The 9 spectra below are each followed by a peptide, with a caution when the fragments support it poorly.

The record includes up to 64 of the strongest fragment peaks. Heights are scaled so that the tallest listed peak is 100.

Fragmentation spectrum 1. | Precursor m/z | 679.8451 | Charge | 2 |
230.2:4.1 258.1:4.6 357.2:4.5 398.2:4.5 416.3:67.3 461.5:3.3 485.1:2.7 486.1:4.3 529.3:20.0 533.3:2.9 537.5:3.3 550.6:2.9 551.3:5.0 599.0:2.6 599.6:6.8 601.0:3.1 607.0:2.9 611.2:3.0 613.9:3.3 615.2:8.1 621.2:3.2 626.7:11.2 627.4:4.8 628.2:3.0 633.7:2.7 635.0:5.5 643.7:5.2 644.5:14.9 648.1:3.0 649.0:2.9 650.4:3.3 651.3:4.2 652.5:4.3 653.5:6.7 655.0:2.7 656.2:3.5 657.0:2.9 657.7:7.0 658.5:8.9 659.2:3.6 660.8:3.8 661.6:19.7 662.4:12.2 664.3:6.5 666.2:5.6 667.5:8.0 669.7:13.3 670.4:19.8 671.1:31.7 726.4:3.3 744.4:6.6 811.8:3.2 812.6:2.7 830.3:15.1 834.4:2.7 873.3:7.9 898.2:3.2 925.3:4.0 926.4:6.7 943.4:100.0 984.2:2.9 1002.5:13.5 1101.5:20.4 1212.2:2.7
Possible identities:
1) [+57.0215]-SLVEESQLPDGK, moderate, 70%
Fragment annotation:
416.3: y4
529.3: y5
744.4: y7
873.3: y8
1002.5: y9
1101.5: y10
551.3: y10++
258.1: b2
357.2: b3
615.2: b5
830.3: b7
943.4: b8
398.2: y4-H2O
726.4: y7-H2O
925.3: b8-H2O
926.4: b8-NH3
230.2: a2
671.1: p-H2O++

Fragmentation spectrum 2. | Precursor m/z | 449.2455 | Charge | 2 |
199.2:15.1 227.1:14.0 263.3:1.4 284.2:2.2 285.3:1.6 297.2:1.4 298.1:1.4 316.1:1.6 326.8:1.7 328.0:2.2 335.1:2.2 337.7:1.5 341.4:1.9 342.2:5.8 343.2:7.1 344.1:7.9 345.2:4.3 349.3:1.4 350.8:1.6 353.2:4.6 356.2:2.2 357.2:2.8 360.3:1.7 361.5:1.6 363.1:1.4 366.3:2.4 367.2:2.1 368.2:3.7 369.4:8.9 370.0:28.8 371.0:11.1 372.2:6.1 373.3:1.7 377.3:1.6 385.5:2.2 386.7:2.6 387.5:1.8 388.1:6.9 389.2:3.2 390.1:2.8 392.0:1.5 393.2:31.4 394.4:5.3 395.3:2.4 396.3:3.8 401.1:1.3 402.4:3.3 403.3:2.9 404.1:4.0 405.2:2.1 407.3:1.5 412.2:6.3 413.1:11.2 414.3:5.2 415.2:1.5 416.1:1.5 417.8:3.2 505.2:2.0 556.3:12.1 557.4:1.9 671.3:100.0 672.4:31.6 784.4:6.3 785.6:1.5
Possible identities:
1) LLN[+0.9840]YFAR, strong, 95%
Intensity explained: 52% | Bond coverage: 4 of 6 | Protein match: Ryanodine receptor 2 (Ryr2, E9Q401) | Order not shown by the fragments: F5-R7
Fragment annotation:
393.2: y3
556.3: y4
671.3: y5
784.4: y6
227.1: b2
342.2: b3
199.2: a2
557.4: y4 M+1
672.4: y5 M+1
785.6: y6 M+1

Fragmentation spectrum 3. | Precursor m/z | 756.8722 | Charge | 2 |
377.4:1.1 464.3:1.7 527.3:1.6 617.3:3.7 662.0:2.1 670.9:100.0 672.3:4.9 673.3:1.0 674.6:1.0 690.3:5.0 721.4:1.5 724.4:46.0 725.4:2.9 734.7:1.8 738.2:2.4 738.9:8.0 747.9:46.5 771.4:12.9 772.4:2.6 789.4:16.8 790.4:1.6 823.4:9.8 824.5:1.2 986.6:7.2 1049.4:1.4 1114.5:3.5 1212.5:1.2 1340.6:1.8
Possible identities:
1) ATPEQYVPYSTTR, very strong, 99%
Intensity explained: 90% | Bond coverage: 6 of 12 | Protein match: NADH dehydrogenase [ubiquinone] 1 alpha subcomplex subunit 12 (Ndufa12, Q7TMF3) | Order not shown by the fragments: A1-T2, P3-E4, P8-Y9, S10-R13
Fragment annotation:
464.3: y4
724.4: y6
823.4: y7
986.6: y8
1114.5: y9
670.9: y11++
690.3: b6
789.4: b7
662.0: y11-H2O++
672.3: b6-H2O
771.4: b7-H2O
747.9: p-H2O++
725.4: y6 M+1
790.4: b7 M+1
824.5: y7 M+1

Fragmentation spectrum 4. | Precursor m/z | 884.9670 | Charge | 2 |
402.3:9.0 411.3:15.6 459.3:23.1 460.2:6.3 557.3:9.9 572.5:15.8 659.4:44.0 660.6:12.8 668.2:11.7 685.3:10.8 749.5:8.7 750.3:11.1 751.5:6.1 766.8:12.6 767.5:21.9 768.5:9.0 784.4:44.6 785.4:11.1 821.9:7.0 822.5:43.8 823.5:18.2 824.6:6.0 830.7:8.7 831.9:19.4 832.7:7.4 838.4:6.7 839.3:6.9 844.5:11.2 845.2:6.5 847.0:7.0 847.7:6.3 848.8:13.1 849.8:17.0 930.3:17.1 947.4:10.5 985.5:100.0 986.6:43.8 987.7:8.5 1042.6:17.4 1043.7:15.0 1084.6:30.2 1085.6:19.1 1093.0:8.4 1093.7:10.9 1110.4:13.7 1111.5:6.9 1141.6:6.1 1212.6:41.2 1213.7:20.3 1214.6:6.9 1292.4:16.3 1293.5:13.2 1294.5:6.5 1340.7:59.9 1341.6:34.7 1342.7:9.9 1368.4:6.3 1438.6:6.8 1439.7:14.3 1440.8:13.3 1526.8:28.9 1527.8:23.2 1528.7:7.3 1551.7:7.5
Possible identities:
1) [+57.0215]-GQSVQQVYYSIGALAK, weak, 45%
Fragment annotation:
402.3: y4
459.3: y5
572.5: y6
659.4: y7
822.5: y8
985.5: y9
1084.6: y10
1212.6: y11
1340.7: y12
1439.7: y13
1526.8: y14
557.3: b5
685.3: b6
784.4: b7
947.4: b8
1110.4: b9
1438.6: b13
1551.7: b14
668.2: b6-NH3
767.5: b7-NH3
930.3: b8-NH3
460.2: y5 M+1
660.6: y7 M+1
768.5: b7-NH3 M+1
785.4: b7 M+1
823.5: y8 M+1
986.6: y9 M+1
1085.6: y10 M+1
1111.5: b9 M+1
1213.7: y11 M+1
1341.6: y12 M+1
1440.8: y13 M+1
1527.8: y14 M+1

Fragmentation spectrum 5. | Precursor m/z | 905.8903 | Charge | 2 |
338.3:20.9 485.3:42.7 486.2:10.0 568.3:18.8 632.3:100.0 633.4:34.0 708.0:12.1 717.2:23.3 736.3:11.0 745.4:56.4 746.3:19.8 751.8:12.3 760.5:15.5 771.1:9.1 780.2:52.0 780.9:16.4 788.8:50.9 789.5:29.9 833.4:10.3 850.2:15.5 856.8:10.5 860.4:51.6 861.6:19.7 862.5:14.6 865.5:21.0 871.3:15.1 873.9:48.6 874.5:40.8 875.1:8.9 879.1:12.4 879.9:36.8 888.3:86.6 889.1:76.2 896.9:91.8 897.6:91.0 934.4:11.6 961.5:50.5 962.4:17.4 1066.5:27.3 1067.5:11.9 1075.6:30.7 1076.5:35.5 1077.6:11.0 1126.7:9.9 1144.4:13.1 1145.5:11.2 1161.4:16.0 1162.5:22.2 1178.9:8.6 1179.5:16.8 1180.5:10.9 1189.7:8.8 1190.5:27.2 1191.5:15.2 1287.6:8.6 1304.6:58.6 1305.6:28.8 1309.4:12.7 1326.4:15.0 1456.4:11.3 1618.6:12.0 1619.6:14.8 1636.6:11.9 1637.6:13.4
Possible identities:
1) SFGSQNN[+0.9840]NTDIM[+15.9949]FYR, weak, 50%
2) SFGSQNNN[+0.9840]TDIM[+15.9949]FYR, very weak, 35%
3) SFGSQN[+0.9840]NNTDIM[+15.9949]FYR, very weak, 15%
Protein match: Ryanodine receptor 2 (Ryr2, E9Q401)
Fragment annotation, taking the likeliest candidate:
338.3: y2
485.3: y3
632.3: y4
745.4: y5
860.4: y6
961.5: y7
1075.6: y8
1190.5: y9
1304.6: y10
760.5: y12++
788.8: y13++
736.3: b7
850.2: b8
1066.5: b10
1179.5: b11
1326.4: b12
1636.6: b14
1287.6: y10-NH3
833.4: b8-NH3
934.4: b9-NH3
1162.5: b11-NH3
1618.6: b14-H2O
896.9: p-H2O++
486.2: y3 M+1
633.4: y4 M+1
746.3: y5 M+1
861.6: y6 M+1
962.4: y7 M+1
1067.5: b10 M+1
1180.5: b11 M+1
1191.5: y9 M+1
1305.6: y10 M+1
1637.6: b14 M+1

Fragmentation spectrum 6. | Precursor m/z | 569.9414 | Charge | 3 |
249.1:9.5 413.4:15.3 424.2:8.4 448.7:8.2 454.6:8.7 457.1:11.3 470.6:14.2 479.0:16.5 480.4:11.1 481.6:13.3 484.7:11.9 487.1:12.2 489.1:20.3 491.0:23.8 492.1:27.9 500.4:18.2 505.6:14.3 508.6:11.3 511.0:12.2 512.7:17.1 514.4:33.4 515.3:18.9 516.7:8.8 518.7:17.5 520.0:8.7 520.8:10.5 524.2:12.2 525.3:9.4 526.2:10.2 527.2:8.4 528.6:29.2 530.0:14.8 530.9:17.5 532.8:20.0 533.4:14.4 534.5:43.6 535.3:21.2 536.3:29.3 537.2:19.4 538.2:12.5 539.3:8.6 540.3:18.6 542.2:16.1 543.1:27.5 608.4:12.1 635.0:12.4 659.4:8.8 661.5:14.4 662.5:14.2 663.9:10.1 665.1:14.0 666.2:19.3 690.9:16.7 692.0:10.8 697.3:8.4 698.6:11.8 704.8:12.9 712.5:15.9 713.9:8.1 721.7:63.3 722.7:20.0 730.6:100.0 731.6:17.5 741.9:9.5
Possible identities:
1) TM[+15.9949]ENLKQGQ[+0.9840]FTHTR, weak, 40%
2) TM[+15.9949]ENLKQ[+0.9840]GQFTHTR, very weak, 20%
3) TM[+15.9949]EN[+0.9840]LKQGQFTHTR, very weak, 20%
Protein match: Ryanodine receptor 2 (Ryr2, E9Q401)
Fragment annotation, taking the likeliest candidate:
514.4: y4
661.5: y5
424.2: y7++
730.6: y12++
249.1: b2
492.1: b4
524.2: b9++

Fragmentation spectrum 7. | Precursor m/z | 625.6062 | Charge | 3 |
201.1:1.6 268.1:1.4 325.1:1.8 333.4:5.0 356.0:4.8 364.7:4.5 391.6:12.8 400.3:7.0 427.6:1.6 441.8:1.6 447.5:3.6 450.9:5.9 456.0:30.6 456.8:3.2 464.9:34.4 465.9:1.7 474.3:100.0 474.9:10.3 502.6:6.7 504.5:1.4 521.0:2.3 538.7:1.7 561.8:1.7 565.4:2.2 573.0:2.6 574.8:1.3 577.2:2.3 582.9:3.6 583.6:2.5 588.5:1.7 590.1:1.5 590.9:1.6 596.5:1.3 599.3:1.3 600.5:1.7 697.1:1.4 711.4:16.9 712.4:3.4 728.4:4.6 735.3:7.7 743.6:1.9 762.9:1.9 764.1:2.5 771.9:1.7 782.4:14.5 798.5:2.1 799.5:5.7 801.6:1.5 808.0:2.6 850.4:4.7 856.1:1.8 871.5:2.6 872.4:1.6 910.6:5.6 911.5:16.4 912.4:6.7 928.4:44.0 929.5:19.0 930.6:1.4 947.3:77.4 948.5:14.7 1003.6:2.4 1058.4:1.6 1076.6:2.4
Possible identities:
1) [+57.0215]-QREEQAEPDGTEDADK, weak, 55%
2) QRE[+57.0215]EQAEPDGTEDADK, very weak, 5%
3) QREE[+57.0215]QAEPDGTEDADK, very weak, 5%
Fragment annotation, taking the likeliest candidate:
577.2: y5
735.3: y7
850.4: y8
947.3: y9
474.3: y9++
1076.6: y10
728.4: b5
364.7: b5++
799.5: b6
400.3: b6++
928.4: b7
464.9: b7++
565.4: y11-H2O++
711.4: b5-NH3
782.4: b6-NH3
911.5: b7-NH3
798.5: b14-H2O++
712.4: b5-NH3 M+1
912.4: b7-NH3 M+1
929.5: b7 M+1
948.5: y9 M+1

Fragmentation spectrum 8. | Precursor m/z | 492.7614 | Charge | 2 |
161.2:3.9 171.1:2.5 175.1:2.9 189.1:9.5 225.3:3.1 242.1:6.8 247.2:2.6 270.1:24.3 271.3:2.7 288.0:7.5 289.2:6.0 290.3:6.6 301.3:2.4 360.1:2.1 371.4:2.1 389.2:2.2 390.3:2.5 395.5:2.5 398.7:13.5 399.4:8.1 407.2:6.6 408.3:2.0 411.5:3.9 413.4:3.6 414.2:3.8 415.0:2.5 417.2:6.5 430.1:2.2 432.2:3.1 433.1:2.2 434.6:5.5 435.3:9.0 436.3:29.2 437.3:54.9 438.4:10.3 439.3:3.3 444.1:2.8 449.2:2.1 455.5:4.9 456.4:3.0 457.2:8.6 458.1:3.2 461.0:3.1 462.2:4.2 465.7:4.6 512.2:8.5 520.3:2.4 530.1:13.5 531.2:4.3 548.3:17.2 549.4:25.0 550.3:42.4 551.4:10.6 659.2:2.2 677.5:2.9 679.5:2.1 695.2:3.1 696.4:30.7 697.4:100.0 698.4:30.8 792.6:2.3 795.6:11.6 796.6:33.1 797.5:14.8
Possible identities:
1) STVFLFN[+0.9840]R, strong, 95%
Intensity explained: 60% | Bond coverage: 6 of 7 | Protein match: Ryanodine receptor 2 (Ryr2, E9Q401) | Order not shown by the fragments: S1-T2
Fragment annotation:
175.1: y1
290.3: y2
437.3: y3
550.3: y4
697.4: y5
796.6: y6
398.7: y6++
189.1: b2
435.3: b4
548.3: b5
171.1: b2-H2O
270.1: b3-H2O
417.2: b4-H2O
677.5: b6-H2O
161.2: a2
438.4: y3 M+1
551.4: y4 M+1
698.4: y5 M+1
797.5: y6 M+1

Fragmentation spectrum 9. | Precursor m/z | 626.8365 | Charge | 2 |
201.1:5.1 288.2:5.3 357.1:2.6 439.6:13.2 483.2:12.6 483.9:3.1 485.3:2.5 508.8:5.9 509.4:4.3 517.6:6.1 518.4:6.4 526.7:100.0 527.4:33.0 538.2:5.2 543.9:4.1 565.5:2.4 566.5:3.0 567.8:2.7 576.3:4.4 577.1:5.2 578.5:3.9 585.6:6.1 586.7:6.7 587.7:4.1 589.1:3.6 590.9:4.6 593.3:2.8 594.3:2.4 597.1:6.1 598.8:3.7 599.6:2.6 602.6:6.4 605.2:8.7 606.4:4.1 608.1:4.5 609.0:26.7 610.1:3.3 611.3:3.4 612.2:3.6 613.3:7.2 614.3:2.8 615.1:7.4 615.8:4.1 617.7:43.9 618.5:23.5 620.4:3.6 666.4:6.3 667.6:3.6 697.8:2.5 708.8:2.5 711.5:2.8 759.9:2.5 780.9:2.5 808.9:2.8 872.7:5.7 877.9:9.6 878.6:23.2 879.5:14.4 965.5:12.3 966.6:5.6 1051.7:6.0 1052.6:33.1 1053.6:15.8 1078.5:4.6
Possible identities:
1) TVSSPN[+0.9840]QHLLR, moderate, 80%
2) TVSSPNQ[+0.9840]HLLR, very weak, 15%
Protein match: Ryanodine receptor 2 (Ryr2, E9Q401)
Fragment annotation, taking the likeliest candidate:
666.4: y5
878.6: y7
439.6: y7++
1052.6: y9
526.7: y9++
576.3: y10++
201.1: b2
1078.5: b10
357.1: b4-H2O
483.2: y8++ or b9++
965.5: y8 or b9
617.7: p-H2O++
879.5: y7 M+1
1053.6: y9 M+1

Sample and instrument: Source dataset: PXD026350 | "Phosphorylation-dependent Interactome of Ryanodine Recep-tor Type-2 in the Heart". organism=Mus musculus. Experimental condition: material: heart ventricle lysate; treatment: anti-RyR2 antibody. Digestion: trypsin. The measurements used LTQ Orbitrap Discovery as the mass spectrometer and CID for fragmentation. Low-resolution MS/MS; allow 0.5 m/z on fragment masses.